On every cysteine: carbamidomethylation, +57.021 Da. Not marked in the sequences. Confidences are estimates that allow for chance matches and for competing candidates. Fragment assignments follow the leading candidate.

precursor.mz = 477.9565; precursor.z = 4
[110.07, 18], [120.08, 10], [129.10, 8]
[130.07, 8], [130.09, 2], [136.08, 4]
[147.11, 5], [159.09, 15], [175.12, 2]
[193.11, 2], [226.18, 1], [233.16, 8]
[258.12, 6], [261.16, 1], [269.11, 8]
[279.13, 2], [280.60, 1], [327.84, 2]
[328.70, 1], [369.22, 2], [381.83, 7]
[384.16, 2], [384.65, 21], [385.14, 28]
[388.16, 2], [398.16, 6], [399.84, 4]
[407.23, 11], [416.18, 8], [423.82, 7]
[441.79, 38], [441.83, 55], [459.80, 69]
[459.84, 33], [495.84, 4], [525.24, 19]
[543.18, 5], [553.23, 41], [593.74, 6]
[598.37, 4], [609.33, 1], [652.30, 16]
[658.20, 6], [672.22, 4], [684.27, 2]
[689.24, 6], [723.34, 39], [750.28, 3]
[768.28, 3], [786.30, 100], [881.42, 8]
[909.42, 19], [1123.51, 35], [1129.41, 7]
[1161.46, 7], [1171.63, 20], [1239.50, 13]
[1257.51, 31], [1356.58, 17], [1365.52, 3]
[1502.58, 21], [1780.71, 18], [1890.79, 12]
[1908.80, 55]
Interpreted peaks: {"y(6)": 786.30, "precursor": 1908.80, "b(4)": 553.23, "b(6)": 723.34, "b(9)": 1123.51, "y(10)": 1257.51, "y(6)-NH3^2": 385.14, "y(6)-H2O^2": 384.65, "b(12)": 1502.58, "a(4)": 525.24, "b(7)": 909.42, "immonium H": 110.07, "y(11)": 1356.58, "b(5)": 652.30, "immonium W": 159.09, "y(10)-H2O": 1239.50, "y(3)": 407.23, "immonium F": 120.08, "b(3)": 416.18, "b(2)": 269.11, "a(7)": 881.42, "y(1)-H2O": 129.10, "y(9)^2": 593.74, "y(5)": 689.24, "b(3)-H2O": 398.16, "internal AW": 258.12, "y(1)": 147.11, "y(4)-NH3": 543.18, "immonium Y": 136.08, "y(5)-NH3": 672.22, "y(6)-H2O": 768.28, "y(1)-NH3": 130.09, "y(4)^2": 280.60}
First choice: HMFHVAWVDPEDPYK plus a calcium ion in place of two protons (+37.947 Da), site not determined
P(correct): 90%
Species: Homo sapiens; Neutral mass: 1907.797 Da

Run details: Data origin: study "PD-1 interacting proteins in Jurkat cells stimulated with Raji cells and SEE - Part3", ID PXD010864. This sample is of Homo sapiens origin. The digestion used trypsin. Instrument: Orbitrap Fusion Lumos. Where isotope peaks gave a fragment's charge, it was converted to its singly charged m/z.